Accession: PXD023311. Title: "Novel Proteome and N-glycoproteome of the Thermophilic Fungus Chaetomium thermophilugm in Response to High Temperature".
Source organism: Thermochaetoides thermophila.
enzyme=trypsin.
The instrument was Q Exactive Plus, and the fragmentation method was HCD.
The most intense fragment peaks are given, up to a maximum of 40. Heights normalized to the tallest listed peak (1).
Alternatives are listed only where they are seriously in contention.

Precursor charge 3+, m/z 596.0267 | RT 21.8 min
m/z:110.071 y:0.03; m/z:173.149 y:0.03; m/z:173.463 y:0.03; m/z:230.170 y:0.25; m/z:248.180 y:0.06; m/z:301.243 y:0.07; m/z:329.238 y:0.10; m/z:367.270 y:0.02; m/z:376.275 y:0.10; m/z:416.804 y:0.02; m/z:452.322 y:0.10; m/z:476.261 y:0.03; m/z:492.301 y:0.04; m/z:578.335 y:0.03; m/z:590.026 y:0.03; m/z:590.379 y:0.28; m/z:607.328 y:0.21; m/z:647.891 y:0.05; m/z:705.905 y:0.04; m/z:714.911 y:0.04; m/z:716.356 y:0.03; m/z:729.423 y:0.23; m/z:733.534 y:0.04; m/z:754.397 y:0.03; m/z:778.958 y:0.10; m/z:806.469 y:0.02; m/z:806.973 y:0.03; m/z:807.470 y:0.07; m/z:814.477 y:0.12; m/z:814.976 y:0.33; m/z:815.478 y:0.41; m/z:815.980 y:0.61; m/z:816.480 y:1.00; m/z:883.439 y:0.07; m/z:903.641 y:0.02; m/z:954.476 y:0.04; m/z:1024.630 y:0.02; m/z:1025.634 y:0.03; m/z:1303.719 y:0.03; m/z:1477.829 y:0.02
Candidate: [TMT6plex]-VYDFEAVK[TMT6plex]K[TMT6plex] 99%
Mods: a TMT 6/10/11-plex tag on the N-terminus, a TMT 6/10/11-plex tag on K8 and a TMT 6/10/11-plex tag on K9
Precursor mass error: -3.5 ppm
Share of listed intensity explained: 36%
Cleavages seen: 8 of 8
Protein: Thiosulfate sulfurtransferase-like protein (CTHT_0029770, G0S8G2)
Organism: Chaetomium thermophilum
Observed mass: 1785.058 Da
Order taken from the database: none
Fragment matches:
intact tag 230.170
a1 301.243
b1 329.238
y2^2+ 367.270
y1 376.275
y3^2+ 416.804
y4^2+ 452.322
b2 492.301
precursor-H2O^3+ 590.026
y6^2+ 590.379
b3 607.328
y7^2+ 647.891
b8^2+ 705.905
y8^2+ 729.423
y2 733.534
b4 754.397
b5 883.439
y4 903.641
b6 954.476